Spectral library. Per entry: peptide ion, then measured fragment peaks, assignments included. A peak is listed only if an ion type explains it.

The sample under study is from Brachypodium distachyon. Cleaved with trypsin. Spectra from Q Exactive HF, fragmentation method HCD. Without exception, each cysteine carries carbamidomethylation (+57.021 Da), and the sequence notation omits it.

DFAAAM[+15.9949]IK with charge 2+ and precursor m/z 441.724
• 120.081 — 44.4 [immonium F];
• 129.102 — 26.3 [y1-H2O];
• 130.086 — 5.2 [y1-NH3];
• 147.113 — 9.4 [y1];
• 235.108 — 100.0 [a2];
• 260.197 — 5.7 [y2];
• 263.102 — 21.6 [b2];
• 290.116 — 5.2 [int AAM[+15.9949]];
• 407.233 — 4.8 [y3];
• 414.272 — 6.7 [y4-CH4SO];
• 478.270 — 8.7 [y4];
• 485.308 — 10.3 [y5-CH4SO];
• 549.307 — 14.5 [y5];
• 556.346 — 25.3 [y6-CH4SO];
• 620.344 — 22.8 [y6]
P(correct): 99%

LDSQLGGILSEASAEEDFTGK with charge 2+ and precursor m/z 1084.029
• 120.081 — 11.4 [immonium F];
• 129.102 — 40.4 [y1-H2O];
• 147.113 — 20.1 [y1];
• 201.123 — 10.6 [a2];
• 204.135 — 26.1 [y2];
• 214.154 — 9.8 [int QL-CO];
• 216.098 — 59.0 [int SQ];
• 227.175 — 9.4 [int IL];
• 228.134 — 12.5 [int LGG];
• 229.118 — 44.3 [b2];
• 242.149 — 10.5 [int QL];
• 305.182 — 33.1 [y3];
• 311.171 — 10.4 [int SQL-H2O];
• 313.113 — 14.9 [int DSQ-H2O];
• 329.182 — 19.2 [int SQL];
• 331.124 — 34.9 [int DSQ];
• 341.218 — 15.4 [int LGGI];
• 426.199 — 43.5 [b4-H2O];
• 427.187 — 10.9 [b4-NH3];
• 444.208 — 68.0 [b4];
• 452.251 — 47.6 [y4];
• 529.298 — 17.6 [a5];
• 539.279 — 17.2 [b5-H2O];
• 540.266 — 9.2 [b5-NH3];
• 557.298 — 36.9 [b5];
• 567.273 — 30.1 [y5];
• 643.337 — 10.6 [a7];
• 653.320 — 16.8 [b7-H2O];
• 654.318 — 18.5 [b7-NH3];
• 671.334 — 35.9 [b7];
• 696.320 — 29.7 [y6];
• 756.423 — 12.2 [a8];
• 766.416 — 19.5 [b8-H2O];
• 767.392 — 11.9 [b8-NH3];
• 784.418 — 34.9 [b8];
• 825.362 — 29.6 [y7];
• 896.403 — 26.2 [y8];
• 983.433 — 41.3 [y9];
• 1054.474 — 48.7 [y10];
• 1183.513 — 34.2 [y11];
• 1270.546 — 95.3 [y12];
• 1383.629 — 100.0 [y13];
• 1553.730 — 29.0 [y15];
• 1610.754 — 79.1 [y16]
P(correct): 99%

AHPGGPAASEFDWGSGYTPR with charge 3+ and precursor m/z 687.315
• 110.072 — 30.5 [immonium H];
• 120.081 — 100.0 [immonium F];
• 136.076 — 13.7 [immonium Y];
• 159.092 — 66.5 [immonium W];
• 175.119 — 24.1 [y1];
• 209.103 — 25.0 [b2];
• 255.146 — 11.4 [y2-NH3];
• 272.173 — 18.2 [y2];
• 451.232 — 11.0 [int PGGPAA];
• 588.290 — 10.8 [b7];
• 593.302 — 21.6 [y5];
• 659.320 — 15.8 [b8];
• 680.338 — 23.3 [y6];
• 737.357 — 70.1 [y7];
• 812.361 — 9.5 [y15-NH3++];
• 875.404 — 15.2 [b10];
• 923.434 — 22.0 [y8];
• 1137.504 — 17.9 [b12];
• 1185.531 — 8.4 [y10]
P(correct): 99%

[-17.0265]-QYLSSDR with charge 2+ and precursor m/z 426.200
• 112.087 — 5.8 [immonium R-NH3];
• 136.076 — 39.6 [immonium Y];
• 158.092 — 10.7 [y1-NH3];
• 175.119 — 66.9 [y1];
• 247.108 — 27.6 [a2];
• 290.147 — 4.7 [y2];
• 464.210 — 100.0 [y4];
• 577.294 — 17.6 [y5]
P(correct): 98%